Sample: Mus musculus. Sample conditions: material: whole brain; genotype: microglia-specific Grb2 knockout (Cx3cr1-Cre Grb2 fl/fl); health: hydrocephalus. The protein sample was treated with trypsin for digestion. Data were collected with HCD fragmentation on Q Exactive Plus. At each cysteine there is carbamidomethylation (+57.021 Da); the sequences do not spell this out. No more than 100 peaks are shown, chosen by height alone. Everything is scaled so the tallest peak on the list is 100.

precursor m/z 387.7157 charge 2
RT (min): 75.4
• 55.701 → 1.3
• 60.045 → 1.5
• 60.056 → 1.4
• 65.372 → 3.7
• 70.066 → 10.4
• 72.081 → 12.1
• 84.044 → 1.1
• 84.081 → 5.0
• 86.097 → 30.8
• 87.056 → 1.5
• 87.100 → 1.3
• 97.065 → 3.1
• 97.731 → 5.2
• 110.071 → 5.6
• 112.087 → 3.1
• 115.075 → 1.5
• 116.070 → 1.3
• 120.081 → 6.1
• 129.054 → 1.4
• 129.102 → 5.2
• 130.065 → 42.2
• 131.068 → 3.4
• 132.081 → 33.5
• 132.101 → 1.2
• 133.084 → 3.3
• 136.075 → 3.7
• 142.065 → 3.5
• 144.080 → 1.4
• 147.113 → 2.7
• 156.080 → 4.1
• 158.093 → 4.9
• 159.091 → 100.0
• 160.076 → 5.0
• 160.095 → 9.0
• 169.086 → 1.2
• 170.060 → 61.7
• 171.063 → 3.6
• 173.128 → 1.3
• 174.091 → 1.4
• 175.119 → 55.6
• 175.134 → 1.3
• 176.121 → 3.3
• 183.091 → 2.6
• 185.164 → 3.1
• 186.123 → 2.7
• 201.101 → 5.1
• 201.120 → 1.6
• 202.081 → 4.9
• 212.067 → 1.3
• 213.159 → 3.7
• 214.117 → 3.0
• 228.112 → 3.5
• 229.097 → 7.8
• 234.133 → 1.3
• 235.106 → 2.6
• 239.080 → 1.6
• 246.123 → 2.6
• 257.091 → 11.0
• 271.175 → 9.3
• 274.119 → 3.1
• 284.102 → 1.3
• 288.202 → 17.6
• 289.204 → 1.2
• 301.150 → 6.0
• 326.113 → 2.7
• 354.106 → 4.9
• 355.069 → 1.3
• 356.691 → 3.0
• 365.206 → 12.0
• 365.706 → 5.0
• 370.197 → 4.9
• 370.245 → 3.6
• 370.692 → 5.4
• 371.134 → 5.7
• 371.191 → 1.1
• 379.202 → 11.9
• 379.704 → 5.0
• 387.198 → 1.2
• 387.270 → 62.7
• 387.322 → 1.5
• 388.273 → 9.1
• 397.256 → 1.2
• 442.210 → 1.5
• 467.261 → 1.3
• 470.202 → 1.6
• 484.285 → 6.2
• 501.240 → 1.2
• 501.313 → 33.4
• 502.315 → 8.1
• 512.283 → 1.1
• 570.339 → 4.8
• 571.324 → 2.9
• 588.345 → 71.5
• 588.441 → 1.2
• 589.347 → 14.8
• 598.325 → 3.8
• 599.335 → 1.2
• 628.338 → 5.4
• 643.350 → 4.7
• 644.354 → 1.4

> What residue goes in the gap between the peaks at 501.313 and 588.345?
A difference of 87.032 is observed; it matches serine (S), residue mass 87.032.

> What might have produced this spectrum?
WSGAVVR [probable]

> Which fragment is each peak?
175.119 y1+ | 501.313 y5+ | 588.345 y6+ | 274.119 b2+ | 501.240 b5+ | 158.093 y1-NH3+ | 484.285 y5-NH3+ | 570.339 y6-H2O+ | 571.324 y6-NH3+ | 246.123 a2+ | 379.202 parent-NH3++ | 60.045 S immonium | 72.081 V immonium | 112.087 R-NH3 immonium | 159.091 W immonium | 160.095 W immonium M+1 | 176.121 y1+ M+1 | 379.704 parent-NH3++ M+1 | 502.315 y5+ M+1 | 589.347 y6+ M+1

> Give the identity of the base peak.
The annotation at m/z 159.091 is W immonium, which stands for the immonium ion of tryptophan.

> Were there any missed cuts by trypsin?
Count: 0.

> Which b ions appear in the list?
b2 and b5.